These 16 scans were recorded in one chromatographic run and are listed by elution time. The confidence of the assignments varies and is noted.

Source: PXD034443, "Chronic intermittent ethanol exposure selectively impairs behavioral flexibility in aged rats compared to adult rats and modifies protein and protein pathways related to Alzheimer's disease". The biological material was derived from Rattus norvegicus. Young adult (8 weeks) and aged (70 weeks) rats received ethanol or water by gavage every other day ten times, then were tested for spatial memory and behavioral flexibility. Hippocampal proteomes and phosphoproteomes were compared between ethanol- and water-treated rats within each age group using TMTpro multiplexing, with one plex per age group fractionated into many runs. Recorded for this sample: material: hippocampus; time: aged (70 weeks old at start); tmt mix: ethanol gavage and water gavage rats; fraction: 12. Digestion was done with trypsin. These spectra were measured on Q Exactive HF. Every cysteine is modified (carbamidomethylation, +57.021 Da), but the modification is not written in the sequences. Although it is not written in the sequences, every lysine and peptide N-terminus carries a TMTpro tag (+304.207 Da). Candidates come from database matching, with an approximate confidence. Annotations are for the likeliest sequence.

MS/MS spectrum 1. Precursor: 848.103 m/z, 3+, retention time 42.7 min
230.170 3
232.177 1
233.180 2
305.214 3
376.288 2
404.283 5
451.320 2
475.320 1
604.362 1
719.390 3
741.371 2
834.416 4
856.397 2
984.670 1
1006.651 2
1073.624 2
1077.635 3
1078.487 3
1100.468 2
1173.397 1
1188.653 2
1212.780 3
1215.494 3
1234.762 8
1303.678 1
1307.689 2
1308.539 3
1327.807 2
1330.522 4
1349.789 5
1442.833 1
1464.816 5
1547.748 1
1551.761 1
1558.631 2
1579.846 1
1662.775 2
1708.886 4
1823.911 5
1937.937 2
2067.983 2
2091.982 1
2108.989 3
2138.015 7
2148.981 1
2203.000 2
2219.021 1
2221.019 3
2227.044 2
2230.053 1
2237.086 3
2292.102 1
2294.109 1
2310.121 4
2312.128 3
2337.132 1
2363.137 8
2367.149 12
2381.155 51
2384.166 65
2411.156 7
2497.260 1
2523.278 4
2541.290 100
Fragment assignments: y1 = 451.320 | y3 = 984.670 | y5 = 1212.780 | y6 = 1327.807 | y7 = 1464.816 | y8 = 1579.846 | y9 = 1708.886 | y10 = 1823.911 | y12 = 2067.983 | b1 = 404.283 | b2 = 475.320 | b3 = 604.362 | b4 = 719.390 | b5 = 834.416 | b7 = 1078.487 | b8 = 1215.494 | b9 = 1330.522 | b11 = 1558.631 | b13 = 2091.982 | a1 = 376.288 | whole tag = 305.214
First choice: VAEDDEDDDVETKK and a sodium ion in place of a proton (+21.982 Da), position not fixed by the fragments, uncertain, 40%
Measured neutral mass: 2541.287 Da

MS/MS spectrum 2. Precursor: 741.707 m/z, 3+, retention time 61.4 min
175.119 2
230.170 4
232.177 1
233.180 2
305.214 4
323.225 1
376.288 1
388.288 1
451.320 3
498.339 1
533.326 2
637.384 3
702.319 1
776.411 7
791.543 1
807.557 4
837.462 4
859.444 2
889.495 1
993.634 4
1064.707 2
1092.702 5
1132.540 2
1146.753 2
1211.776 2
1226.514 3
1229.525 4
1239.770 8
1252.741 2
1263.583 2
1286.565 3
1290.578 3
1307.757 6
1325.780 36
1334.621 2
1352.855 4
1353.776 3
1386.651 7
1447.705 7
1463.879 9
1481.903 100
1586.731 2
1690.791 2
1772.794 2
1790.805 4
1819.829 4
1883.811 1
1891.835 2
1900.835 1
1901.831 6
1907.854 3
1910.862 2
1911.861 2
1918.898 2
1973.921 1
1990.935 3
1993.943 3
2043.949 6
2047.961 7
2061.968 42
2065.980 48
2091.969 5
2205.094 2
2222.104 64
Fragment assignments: y1 = 451.320 | y3 = 637.384 | y5 = 837.462 | y8 = 1132.540 | y9 = 1263.583 | y10 = 1334.621 | y11 = 1447.705 | y13 = 1690.791 | y14 = 1819.829 | b2 = 533.326 | b4 = 776.411 | b5 = 889.495 | b10 = 1386.651 | b12 = 1586.731 | b14 = 1772.794 | a1 = 376.288 | whole tag = 305.214
First choice: VEQDLAMGTDAEGEK + a sodium ion in place of a proton (+21.982 Da) (site open), uncertain, 40%
Measured neutral mass: 2222.099 Da

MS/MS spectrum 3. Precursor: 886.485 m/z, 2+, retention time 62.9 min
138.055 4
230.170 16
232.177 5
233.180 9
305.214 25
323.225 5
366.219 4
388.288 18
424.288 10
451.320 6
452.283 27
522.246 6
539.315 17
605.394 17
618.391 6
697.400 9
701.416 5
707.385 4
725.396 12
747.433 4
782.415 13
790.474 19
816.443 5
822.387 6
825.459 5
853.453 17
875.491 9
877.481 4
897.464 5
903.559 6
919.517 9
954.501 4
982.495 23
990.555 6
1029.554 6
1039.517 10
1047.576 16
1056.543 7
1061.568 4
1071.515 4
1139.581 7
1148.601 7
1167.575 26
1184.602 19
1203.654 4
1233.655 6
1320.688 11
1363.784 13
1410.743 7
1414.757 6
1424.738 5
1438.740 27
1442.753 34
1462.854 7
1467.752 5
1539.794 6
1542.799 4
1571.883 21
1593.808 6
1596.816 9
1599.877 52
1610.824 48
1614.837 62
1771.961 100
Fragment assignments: y3 = 605.394 | y5 = 790.474 | y6 = 919.517 | y7 = 990.555 | y8 = 1047.576 | y9 = 1233.655 | y10 = 1320.688 | b1 = 452.283 | b2 = 539.315 | b3 = 725.396 | b4 = 782.415 | b5 = 853.453 | b6 = 982.495 | b7 = 1039.517 | b8 = 1167.575 | b9 = 1599.877 | b3-H2O = 707.385 | a1 = 424.288 | a3 = 697.400 | a5 = 825.459 | a6 = 954.501 | a8 = 1139.581 | a9 = 1571.883 | precursor-H2O²⁺ = 877.481 | precursor = 1771.961 | internal-GQK = 618.391 | internal-EGQK = 747.433 | whole tag = 305.214
First choice: FSWGAEGQKPG, secure, 99%
Modifications: only the fixed ones; Chemical formula: C69[13C]14H124N16[15N]4O22; Matched intensity: 55%; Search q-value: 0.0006; Protein: Myelin basic protein (Mbp, P02688); Species: Rattus norvegicus; Measured neutral mass: 1770.955 Da

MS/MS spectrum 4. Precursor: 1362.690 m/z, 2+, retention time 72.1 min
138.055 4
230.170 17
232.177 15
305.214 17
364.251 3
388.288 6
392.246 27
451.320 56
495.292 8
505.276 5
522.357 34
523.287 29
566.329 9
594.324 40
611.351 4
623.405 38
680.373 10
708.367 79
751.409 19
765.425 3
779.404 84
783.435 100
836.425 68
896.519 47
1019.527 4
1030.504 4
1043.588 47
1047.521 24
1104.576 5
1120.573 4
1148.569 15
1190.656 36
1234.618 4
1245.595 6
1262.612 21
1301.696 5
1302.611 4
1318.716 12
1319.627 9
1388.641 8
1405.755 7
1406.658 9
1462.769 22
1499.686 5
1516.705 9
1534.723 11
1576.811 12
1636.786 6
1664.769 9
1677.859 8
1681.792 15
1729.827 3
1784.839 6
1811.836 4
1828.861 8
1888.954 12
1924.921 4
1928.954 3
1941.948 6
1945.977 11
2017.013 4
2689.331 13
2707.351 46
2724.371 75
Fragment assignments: y1 = 451.320 | y2 = 522.357 | y3 = 623.405 | y4 = 783.435 | y5 = 896.519 | y6 = 1043.588 | y7 = 1190.656 | y8 = 1318.716 | y9 = 1405.755 | y10 = 1462.769 | y11 = 1576.811 | y12 = 1677.859 | y14 = 1888.954 | y15 = 1945.977 | y16 = 2017.013 | b1 = 392.246 | b2 = 523.287 | b3 = 594.324 | b4 = 708.367 | b5 = 779.404 | b6 = 836.425 | b8 = 1047.521 | b9 = 1148.569 | b10 = 1262.612 | b11 = 1319.627 | b12 = 1406.658 | b13 = 1534.723 | b14 = 1681.792 | b15 = 1828.861 | b16 = 1941.948 | y4-H2O = 765.425 | y8-NH3 = 1301.696 | y15-NH3 = 1928.954 | b2-H2O = 505.276 | b8-NH3 = 1030.504 | b10-NH3 = 1245.595 | b11-NH3 = 1302.611 | b13-H2O = 1516.705 | b14-NH3 = 1664.769 | b15-NH3 = 1811.836 | b16-NH3 = 1924.921 | a1 = 364.251 | a2 = 495.292 | a3 = 566.329 | a4 = 680.373 | a5 = 751.409 | a8 = 1019.527 | a9 = 1120.573 | a10 = 1234.618 | precursor = 2724.371 | whole tag = 305.214
First choice: SMANAGPNTNGSQFFICTAK, secure, 99%
Modifications: only the fixed ones; Chemical formula: C105[13C]14H188N28[15N]4O36S2; Matched intensity: 89%; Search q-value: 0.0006; Measured neutral mass: 2723.365 Da

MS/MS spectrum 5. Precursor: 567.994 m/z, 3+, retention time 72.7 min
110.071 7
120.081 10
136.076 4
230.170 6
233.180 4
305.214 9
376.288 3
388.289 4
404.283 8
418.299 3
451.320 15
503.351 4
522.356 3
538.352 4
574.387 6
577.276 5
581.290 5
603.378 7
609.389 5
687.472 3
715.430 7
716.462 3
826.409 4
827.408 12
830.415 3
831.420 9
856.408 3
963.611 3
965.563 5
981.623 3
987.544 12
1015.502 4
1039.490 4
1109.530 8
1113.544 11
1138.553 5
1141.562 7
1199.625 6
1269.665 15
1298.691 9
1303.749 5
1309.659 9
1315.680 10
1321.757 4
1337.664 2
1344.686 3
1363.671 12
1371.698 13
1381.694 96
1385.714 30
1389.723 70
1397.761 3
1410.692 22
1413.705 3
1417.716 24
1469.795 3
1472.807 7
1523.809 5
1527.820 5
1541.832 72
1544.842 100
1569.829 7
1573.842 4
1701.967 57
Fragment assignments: y1 = 451.320 | y3 = 715.430 | y5 = 1015.502 | y7 = 1199.625 | y8 = 1298.691 | b1 = 404.283 | b2 = 503.351 | b3 = 574.387 | b4 = 687.472 | b6 = 987.544 | a1 = 376.288 | precursor = 1701.967 | Y immonium = 136.076 | whole tag = 305.214
First choice: VVAIYDYTK, carrying a sodium ion in place of a proton (+21.982 Da) at an undetermined site, uncertain, 40%
Measured neutral mass: 1700.960 Da

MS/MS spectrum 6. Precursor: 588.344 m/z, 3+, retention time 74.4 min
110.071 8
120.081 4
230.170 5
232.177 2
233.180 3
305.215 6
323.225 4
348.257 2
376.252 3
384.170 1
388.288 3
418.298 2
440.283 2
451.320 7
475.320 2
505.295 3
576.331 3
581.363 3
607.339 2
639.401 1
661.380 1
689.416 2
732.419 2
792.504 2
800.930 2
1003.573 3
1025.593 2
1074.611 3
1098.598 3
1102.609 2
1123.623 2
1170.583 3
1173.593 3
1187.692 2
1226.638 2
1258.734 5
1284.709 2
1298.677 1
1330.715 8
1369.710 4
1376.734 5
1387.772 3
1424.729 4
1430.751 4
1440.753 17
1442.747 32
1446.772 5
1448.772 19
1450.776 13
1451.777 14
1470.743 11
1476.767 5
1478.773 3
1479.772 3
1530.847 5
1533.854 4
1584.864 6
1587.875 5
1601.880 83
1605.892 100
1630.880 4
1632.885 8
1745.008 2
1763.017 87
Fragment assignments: no assignments
First choice: no reliable match
Measured neutral mass: 1762.010 Da

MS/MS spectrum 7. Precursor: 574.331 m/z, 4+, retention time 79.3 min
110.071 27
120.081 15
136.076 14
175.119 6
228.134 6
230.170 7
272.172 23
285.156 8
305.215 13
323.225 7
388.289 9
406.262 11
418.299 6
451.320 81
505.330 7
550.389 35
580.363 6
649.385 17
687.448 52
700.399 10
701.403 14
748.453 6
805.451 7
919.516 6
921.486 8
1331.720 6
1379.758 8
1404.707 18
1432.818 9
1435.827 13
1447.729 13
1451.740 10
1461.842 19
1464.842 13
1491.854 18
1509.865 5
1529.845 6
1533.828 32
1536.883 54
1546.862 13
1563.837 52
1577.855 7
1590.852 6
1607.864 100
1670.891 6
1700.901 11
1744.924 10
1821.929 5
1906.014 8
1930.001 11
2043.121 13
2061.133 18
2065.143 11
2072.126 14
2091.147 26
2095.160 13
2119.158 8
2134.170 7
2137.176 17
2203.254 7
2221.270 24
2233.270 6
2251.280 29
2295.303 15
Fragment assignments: y1 = 451.320 | y2 = 550.389 | y3 = 687.448 | y10 = 1432.818 | y11 = 1546.862 | b1 = 406.262 | b2 = 505.330 | b4 = 649.385 | b5 = 748.453 | b7 = 919.516 | b13 = 1607.864 | b14 = 1744.924 | y11-NH3 = 1529.845 | H immonium = 110.071 | whole tag = 305.215
First choice: TVSGVNGPLVILDHVK with a calcium ion in place of two protons (+37.947 Da); the site is not settled, probable, 90%
Protein: V-type proton ATPase subunit B, brain isoform (Atp6v1b2, P62815); Species: Rattus norvegicus; Measured neutral mass: 2293.295 Da

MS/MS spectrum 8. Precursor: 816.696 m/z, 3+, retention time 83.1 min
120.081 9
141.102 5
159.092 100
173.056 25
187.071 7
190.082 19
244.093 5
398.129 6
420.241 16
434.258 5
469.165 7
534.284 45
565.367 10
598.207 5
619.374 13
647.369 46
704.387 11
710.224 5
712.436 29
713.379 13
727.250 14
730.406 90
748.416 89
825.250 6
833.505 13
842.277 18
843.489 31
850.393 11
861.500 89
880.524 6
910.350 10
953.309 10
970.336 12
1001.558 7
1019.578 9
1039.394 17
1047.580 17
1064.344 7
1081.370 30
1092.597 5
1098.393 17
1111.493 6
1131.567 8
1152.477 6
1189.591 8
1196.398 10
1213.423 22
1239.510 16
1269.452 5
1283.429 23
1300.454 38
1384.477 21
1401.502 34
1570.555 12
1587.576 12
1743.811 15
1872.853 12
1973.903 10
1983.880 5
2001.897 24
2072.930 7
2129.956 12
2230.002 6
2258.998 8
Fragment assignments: y2 = 190.082 | y8 = 842.277 | y9 = 970.336 | y10 = 1098.393 | y11 = 1213.423 | y12 = 1300.454 | y13 = 1401.502 | y14 = 1587.576 | b1 = 420.241 | b2 = 534.284 | b3 = 647.369 | b4 = 748.416 | b5 = 861.500 | b6 = 1047.580 | b12 = 1743.811 | b13 = 1872.853 | b14 = 2001.897 | b15 = 2072.930 | b16 = 2129.956 | b17 = 2258.998 | y2-NH3 = 173.056 | y8-NH3 = 825.250 | y9-NH3 = 953.309 | y10-NH3 = 1081.370 | y11-NH3 = 1196.398 | y12-NH3 = 1283.429 | y13-NH3 = 1384.477 | y14-NH3 = 1570.555 | b4-H2O = 730.406 | b5-H2O = 843.489 | b14-H2O = 1983.880 | a3 = 619.374 | a5 = 833.505 | a6 = 1019.578 | a14 = 1973.903 | internal-GE = 187.071 | internal-DQ = 244.093 | W immonium = 159.092
First choice: DNLTLWTSDQQDEEAGEGN and a sodium ion in place of a proton (+21.982 Da), position not fixed by the fragments, probable, 90%
Protein: 14-3-3 protein eta (Ywhah, P68511); Species: Rattus norvegicus; Measured neutral mass: 2447.066 Da

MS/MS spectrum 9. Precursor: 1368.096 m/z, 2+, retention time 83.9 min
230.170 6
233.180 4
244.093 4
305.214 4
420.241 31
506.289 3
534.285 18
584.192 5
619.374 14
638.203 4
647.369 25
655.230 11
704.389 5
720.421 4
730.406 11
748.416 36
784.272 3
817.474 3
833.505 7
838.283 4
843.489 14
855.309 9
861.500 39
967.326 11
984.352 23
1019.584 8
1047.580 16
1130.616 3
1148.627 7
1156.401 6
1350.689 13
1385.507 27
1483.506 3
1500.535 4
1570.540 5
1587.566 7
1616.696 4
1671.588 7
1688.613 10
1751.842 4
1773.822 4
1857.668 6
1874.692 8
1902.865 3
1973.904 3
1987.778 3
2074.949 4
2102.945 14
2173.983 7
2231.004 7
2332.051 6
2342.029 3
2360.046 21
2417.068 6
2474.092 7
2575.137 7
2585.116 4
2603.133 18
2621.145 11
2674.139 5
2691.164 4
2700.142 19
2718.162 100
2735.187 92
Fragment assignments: y10 = 984.352 | y12 = 1156.401 | y14 = 1385.507 | y15 = 1500.535 | y16 = 1587.566 | y17 = 1688.613 | y18 = 1874.692 | y19 = 1987.778 | b1 = 420.241 | b2 = 534.285 | b3 = 647.369 | b4 = 748.416 | b5 = 861.500 | b6 = 1047.580 | b7 = 1148.627 | b9 = 1350.689 | b13 = 1751.842 | b14 = 1902.865 | b15 = 1973.904 | b16 = 2102.945 | b17 = 2173.983 | b18 = 2231.004 | b19 = 2360.046 | b20 = 2417.068 | b21 = 2474.092 | b22 = 2603.133 | y2-H2O = 244.093 | y10-NH3 = 967.326 | y15-NH3 = 1483.506 | y16-NH3 = 1570.540 | y17-NH3 = 1671.588 | y18-NH3 = 1857.668 | b4-H2O = 730.406 | b5-H2O = 843.489 | b7-H2O = 1130.616 | b19-H2O = 2342.029 | b22-H2O = 2585.116 | a2 = 506.289 | a3 = 619.374 | a4 = 720.421 | a5 = 833.505 | a6 = 1019.584 | a16 = 2074.949 | a19 = 2332.051 | a22 = 2575.137 | precursor = 2735.187 | whole tag = 305.214
First choice: DNLTLWTSDTQGDEAEAGEGGEN with a sodium ion in place of a proton (+21.982 Da) (unlocalised), probable, 90%
Protein: 14-3-3 protein zeta/delta (Ywhaz, P63102); Species: Rattus norvegicus; Measured neutral mass: 2734.177 Da

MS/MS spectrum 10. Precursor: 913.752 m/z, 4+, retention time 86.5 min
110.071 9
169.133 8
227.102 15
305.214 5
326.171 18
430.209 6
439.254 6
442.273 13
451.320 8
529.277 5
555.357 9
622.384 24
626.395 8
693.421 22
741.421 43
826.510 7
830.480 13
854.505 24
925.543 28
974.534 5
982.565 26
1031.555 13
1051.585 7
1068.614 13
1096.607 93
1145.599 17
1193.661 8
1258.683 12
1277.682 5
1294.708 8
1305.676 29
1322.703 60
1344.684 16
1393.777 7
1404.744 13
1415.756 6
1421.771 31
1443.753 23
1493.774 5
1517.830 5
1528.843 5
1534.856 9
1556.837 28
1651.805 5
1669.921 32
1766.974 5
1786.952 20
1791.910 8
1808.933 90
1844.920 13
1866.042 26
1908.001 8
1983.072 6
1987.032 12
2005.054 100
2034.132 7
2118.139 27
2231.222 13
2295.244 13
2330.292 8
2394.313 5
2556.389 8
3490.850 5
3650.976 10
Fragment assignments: no assignments
First choice: no peptide assigned
Measured neutral mass: 3650.979 Da

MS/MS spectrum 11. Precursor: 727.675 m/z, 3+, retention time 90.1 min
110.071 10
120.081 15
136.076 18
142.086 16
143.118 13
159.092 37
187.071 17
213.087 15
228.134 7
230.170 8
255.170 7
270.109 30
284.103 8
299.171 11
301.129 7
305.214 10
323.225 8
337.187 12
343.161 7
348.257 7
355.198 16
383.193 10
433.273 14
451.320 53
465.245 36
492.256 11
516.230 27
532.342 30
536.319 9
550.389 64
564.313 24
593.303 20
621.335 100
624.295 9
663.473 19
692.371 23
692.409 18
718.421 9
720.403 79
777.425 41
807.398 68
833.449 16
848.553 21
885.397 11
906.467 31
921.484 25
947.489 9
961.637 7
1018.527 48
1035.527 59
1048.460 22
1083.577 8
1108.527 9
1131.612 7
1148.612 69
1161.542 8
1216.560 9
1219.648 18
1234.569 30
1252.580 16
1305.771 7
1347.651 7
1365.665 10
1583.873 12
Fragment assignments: y5 = 516.230 | b1 = 465.245 | b2 = 564.313 | b3 = 621.335 | b4 = 720.403 | b5 = 777.425 | b6 = 906.467 | b8 = 1108.527 | b10 = 1252.580 | b11 = 1365.665 | b10-H2O = 1234.569 | b11-H2O = 1347.651 | a2 = 536.319 | a4 = 692.409 | internal-PDG = 270.109 | internal-GVGE = 343.161 | internal-PDGI = 383.193 | W immonium = 159.092 | whole tag = 305.214
First choice: CVGVGESDGSIWNPDGID, secure, 99%
Modifications: only the fixed ones; Chemical formula: C86[13C]7H142N22[15N]2O34S; Matched intensity: 38%; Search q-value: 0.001; Protein: Glutamate dehydrogenase 1, mitochondrial (Glud1, P10860); Species: Rattus norvegicus; Measured neutral mass: 2180.003 Da

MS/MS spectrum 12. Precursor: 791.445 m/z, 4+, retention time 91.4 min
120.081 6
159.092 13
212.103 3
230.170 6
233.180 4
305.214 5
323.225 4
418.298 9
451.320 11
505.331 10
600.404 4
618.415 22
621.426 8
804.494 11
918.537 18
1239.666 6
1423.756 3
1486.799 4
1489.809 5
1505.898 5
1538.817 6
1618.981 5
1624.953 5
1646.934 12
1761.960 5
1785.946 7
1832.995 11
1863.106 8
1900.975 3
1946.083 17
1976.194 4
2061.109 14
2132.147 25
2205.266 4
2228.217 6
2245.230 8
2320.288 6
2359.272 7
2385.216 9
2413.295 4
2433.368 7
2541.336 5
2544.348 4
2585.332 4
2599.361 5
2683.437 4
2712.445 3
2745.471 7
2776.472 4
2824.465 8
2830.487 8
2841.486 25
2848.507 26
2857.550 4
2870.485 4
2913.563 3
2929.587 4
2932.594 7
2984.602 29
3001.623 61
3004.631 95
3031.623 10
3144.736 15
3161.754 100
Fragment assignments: y1 = 451.320 | y3 = 621.426 | y9 = 1646.934 | y10 = 1761.960 | y11 = 1832.995 | y12 = 1946.083 | y13 = 2061.109 | y14 = 2132.147 | y15 = 2245.230 | y16 = 2359.272 | y19 = 2745.471 | b1 = 418.298 | b2 = 505.331 | b3 = 618.415 | b4 = 804.494 | b5 = 918.537 | b14 = 2228.217 | b16 = 2413.295 | b18 = 2599.361 | b19 = 2712.445 | b3-H2O = 600.404 | W immonium = 159.092 | whole tag = 305.214
First choice: LSIWNIADIADKQEANEGLK + a sodium ion in place of a proton (+21.982 Da) (site open), probable, 90%
Protein: WD repeat-containing protein 7 (Wdr7, Q9ERH3); Species: Rattus norvegicus; Measured neutral mass: 3161.751 Da

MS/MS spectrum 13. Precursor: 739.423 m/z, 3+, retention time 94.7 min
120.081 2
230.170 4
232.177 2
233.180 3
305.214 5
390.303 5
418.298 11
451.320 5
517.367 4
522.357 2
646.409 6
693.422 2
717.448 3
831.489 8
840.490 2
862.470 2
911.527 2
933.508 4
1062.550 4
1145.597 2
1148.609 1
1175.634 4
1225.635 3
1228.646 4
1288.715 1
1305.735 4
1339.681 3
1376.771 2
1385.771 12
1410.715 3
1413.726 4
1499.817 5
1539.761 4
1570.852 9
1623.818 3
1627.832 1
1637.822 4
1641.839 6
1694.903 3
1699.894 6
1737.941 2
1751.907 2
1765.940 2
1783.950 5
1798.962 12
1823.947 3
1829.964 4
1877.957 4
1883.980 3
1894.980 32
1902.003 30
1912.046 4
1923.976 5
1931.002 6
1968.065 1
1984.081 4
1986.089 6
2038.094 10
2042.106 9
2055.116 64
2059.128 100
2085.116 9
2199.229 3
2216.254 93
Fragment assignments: y1 = 451.320 | y2 = 522.357 | y4 = 693.422 | y5 = 840.490 | y6 = 911.527 | y7 = 1062.550 | y8 = 1175.634 | y9 = 1288.715 | y10 = 1385.771 | y11 = 1499.817 | y12 = 1570.852 | y13 = 1699.894 | y14 = 1798.962 | b1 = 418.298 | b2 = 517.367 | b3 = 646.409 | b4 = 717.448 | b5 = 831.489 | b9 = 1305.735 | b10 = 1376.771 | b13 = 1694.903 | b14 = 1765.940 | a1 = 390.303 | a14 = 1737.941 | precursor = 2216.254 | F immonium = 120.081 | whole tag = 305.214
First choice: IVEANPLLEAFGNAK + a sodium ion in place of a proton (+21.982 Da) (site open), probable, 90%
Measured neutral mass: 2215.247 Da

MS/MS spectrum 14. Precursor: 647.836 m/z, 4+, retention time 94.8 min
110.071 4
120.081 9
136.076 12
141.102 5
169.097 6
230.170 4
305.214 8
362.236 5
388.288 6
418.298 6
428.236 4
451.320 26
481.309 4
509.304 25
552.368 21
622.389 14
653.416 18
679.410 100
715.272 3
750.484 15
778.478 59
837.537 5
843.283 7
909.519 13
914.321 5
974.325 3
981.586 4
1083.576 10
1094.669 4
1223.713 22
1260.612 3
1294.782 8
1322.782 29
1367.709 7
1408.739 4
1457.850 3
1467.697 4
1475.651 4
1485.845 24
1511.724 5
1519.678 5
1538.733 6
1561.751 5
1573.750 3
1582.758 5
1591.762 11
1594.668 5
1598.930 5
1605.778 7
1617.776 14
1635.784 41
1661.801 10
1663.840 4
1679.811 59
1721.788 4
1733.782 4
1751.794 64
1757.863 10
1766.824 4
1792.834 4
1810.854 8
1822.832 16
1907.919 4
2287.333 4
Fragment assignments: y1 = 451.320 | y2 = 552.368 | y3 = 653.416 | y5 = 837.537 | y11 = 1511.724 | y12 = 1582.758 | y13 = 1679.811 | y14 = 1810.854 | b1 = 362.236 | b2 = 509.304 | b3 = 622.389 | b4 = 679.410 | b5 = 778.478 | b6 = 909.519 | b14 = 1751.794 | b15 = 1822.832 | y13-H2O = 1661.801 | y14-H2O = 1792.834 | b14-H2O = 1733.782 | a2 = 481.309 | a5 = 750.484 | internal-PA-CO = 141.102 | internal-PA = 169.097 | F immonium = 120.081 | Y immonium = 136.076 | whole tag = 305.214
First choice: GFLGVMPAYSAAEDALTTK with a calcium ion in place of two protons (+37.947 Da) (unlocalised), probable, 90%
Protein: Ketimine reductase mu-crystallin (Crym, Q9QYU4); Species: Rattus norvegicus; Measured neutral mass: 2587.315 Da

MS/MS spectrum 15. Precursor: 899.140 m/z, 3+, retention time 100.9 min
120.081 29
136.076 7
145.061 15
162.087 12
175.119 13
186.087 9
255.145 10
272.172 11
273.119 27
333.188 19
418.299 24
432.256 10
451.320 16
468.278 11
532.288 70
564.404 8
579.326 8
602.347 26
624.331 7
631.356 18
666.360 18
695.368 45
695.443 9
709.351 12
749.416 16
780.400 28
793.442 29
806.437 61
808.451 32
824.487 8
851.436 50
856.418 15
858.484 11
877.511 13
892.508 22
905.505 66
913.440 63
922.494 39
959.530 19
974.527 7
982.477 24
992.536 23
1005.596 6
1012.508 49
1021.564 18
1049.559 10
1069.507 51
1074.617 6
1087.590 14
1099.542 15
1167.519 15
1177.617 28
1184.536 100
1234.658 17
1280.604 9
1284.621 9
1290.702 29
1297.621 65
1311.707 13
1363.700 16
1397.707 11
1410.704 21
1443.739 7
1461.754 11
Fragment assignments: y1 = 175.119 | y2 = 272.172 | y4 = 532.288 | y5 = 631.356 | y7 = 858.484 | y8 = 959.530 | y9 = 1087.590 | y10 = 1234.658 | y11 = 1363.700 | b3 = 624.331 | b4 = 695.368 | b5 = 808.451 | b6 = 922.494 | b7 = 1021.564 | b11 = 1461.754 | y2-NH3 = 255.145 | b11-H2O = 1443.739 | F immonium = 120.081 | Y immonium = 136.076
First choice: FDGALNVDLT[Dehydrated]EFQTNLVPYPR, uncertain, 50%; FDGALNVD[Dehydrated]LTEFQTNLVPYPR, outside chance, 35%
Measured neutral mass: 2694.398 Da

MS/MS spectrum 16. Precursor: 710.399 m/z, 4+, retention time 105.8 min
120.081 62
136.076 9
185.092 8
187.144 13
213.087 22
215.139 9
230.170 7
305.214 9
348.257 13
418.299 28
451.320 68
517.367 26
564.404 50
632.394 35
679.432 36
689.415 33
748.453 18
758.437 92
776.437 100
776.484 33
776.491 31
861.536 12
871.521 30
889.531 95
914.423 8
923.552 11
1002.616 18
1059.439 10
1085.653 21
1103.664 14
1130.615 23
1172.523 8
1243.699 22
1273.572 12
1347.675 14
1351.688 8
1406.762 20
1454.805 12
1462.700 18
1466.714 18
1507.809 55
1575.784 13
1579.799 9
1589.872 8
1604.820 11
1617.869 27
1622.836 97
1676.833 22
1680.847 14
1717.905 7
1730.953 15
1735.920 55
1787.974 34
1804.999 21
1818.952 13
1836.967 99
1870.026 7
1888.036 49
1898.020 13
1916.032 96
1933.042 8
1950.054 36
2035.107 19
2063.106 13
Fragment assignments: y1 = 451.320 | y2 = 564.404 | y3 = 679.432 | y4 = 776.484 | y5 = 923.552 | y11 = 1622.836 | y12 = 1735.920 | y13 = 1836.967 | y14 = 1950.054 | b1 = 418.299 | b2 = 517.367 | b3 = 632.394 | b4 = 689.415 | b6 = 889.531 | b7 = 1002.616 | b8 = 1103.664 | b11 = 1454.805 | b12 = 1617.869 | b13 = 1730.953 | b14 = 1787.974 | b15 = 1916.032 | b16 = 2063.106 | y11-H2O = 1604.820 | y12-H2O = 1717.905 | y13-H2O = 1818.952 | y14-NH3 = 1933.042 | b5-H2O = 758.437 | b6-H2O = 871.521 | b8-H2O = 1085.653 | b15-H2O = 1898.020 | a6 = 861.536 | a12 = 1589.872 | a15 = 1888.036 | a16 = 2035.107 | internal-PD-CO = 185.092 | internal-LT-CO = 187.144 | internal-PD = 213.087 | internal-LT = 215.139 | F immonium = 120.081 | Y immonium = 136.076 | whole tag = 305.214
First choice: LVDGSLLTLDTYLGQFPDIK + a sodium ion in place of a proton (+21.982 Da) (site open), probable, 90%
Protein: Amphiphysin (Amph, O08838); Species: Rattus norvegicus; Measured neutral mass: 2837.567 Da